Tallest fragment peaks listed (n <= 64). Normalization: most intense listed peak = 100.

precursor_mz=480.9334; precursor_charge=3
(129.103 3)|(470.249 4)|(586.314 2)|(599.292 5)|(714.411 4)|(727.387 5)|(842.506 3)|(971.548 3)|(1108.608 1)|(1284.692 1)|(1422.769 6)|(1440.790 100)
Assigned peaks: [(470.249, "y4"), (599.292, "y5"), (727.387, "y6"), (1284.692, "y12"), (586.314, "b6"), (714.411, "b7"), (842.506, "b8"), (971.548, "b9"), (1108.608, "b10"), (1440.790, "precursor")]
Plausible peptides:
* RLMGAGKKEHTGR, very strong, 99%
Chemical formula: C59H105N23O17S
Precursor mass error: +0.3 ppm
Share of listed intensity explained: 93%
Bond coverage: 6 of 12
Source protein: Small acidic protein (SMAP, O00193)
Protein positions: 43-55
Taxon: Homo sapiens
Measured neutral mass: 1439.778 Da
Stretches of unproven order: L2-G6, T11-R13

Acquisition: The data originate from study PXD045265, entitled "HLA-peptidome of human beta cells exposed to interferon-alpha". The sample derives from Homo sapiens. HLA-I immunoprecipitation with W6/32 antibody, peptides eluted in 10% acetic acid, fractionated by RP-HPLC (odd/even pools), analysed on Ultimate 3000 RSLCnano with Fusion Lumos, C18 column, DDA, label-free. Experimental condition: strain: ECN90 beta-cell line; material: pancreatic beta cells; treatment: interferon-alpha; fraction: odd HPLC fractions pool. The analysis was done without digesting the sample with a protease.